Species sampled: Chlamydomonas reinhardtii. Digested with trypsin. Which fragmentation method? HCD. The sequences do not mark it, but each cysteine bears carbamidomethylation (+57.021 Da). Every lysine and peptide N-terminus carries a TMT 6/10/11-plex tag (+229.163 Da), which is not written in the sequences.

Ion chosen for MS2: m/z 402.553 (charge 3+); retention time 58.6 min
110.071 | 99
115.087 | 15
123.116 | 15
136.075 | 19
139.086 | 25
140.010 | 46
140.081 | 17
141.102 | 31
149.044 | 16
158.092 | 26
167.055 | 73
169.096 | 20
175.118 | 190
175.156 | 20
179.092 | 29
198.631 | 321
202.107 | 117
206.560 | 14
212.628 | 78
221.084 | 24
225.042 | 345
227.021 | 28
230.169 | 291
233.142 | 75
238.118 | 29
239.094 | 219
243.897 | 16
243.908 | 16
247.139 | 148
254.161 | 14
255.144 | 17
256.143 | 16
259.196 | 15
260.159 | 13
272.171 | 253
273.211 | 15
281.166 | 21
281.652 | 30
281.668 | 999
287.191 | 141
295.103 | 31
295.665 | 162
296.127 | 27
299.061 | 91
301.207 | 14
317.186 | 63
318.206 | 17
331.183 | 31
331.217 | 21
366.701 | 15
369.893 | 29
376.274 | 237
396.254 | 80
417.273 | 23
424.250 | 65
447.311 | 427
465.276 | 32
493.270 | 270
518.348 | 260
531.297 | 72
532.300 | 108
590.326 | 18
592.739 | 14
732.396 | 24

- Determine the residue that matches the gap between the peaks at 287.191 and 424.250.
  Measured gap 137.059 versus residue mass 137.059: a match to histidine (H).

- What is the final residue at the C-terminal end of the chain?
  Lysine (K)

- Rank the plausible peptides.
    GHS[Phospho]PAAK (99%)

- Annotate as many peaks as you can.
  * 376.274 = y1
* 447.311 = y2
* 518.348 = y3
* 287.191 = b1
* 424.250 = b2
* 212.628 = b2^2
* 296.127 = b3^2
* 493.270 = b3-H3PO4
* 247.139 = b3-H3PO4^2
* 590.326 = b4-H3PO4
* 295.665 = b4-H3PO4^2
* 331.183 = b5-H3PO4^2
* 732.396 = b6-H3PO4
* 366.701 = b6-H3PO4^2
* 259.196 = a1
* 396.254 = a2
* 369.893 = p-H3PO4^3
* 110.071 = immonium H
* 230.169 = tag ion

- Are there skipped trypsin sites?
  None were missed.

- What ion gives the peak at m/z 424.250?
  m/z: 424.250 | Ion: b2 | Description: the first 2 residues (GH), charge 1+